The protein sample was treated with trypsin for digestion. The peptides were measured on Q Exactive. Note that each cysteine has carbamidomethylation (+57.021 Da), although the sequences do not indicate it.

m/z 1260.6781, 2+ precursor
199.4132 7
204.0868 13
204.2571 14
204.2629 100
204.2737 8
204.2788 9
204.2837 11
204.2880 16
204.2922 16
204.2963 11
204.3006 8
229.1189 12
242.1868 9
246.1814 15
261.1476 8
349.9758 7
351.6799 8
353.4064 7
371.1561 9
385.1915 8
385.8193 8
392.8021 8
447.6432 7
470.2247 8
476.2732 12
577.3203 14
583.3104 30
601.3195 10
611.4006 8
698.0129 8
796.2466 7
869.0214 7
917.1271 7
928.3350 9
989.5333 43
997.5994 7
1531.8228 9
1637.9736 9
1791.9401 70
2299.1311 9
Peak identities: y2 +VK 246.18, y4 +TE 476.27, y5 +T 577.32, y9 989.53, y17 1791.94, b2 +VE 229.12, b6 601.32, b15 1531.82, b5-H2O 470.22, b6-H2O 583.31, PGMV internal 385.19
Matches:
1. VETGTLKPGMVVTFAPAMLTTEVK - fairly high, 90%
PTMs: none
Precursor error: +1.5 ppm
Cleavages seen: 7 of 23
Residues whose order the peaks leave open: V1-E2, T3-L6, P8-A15, P16-L19, T21-E22, V23-K24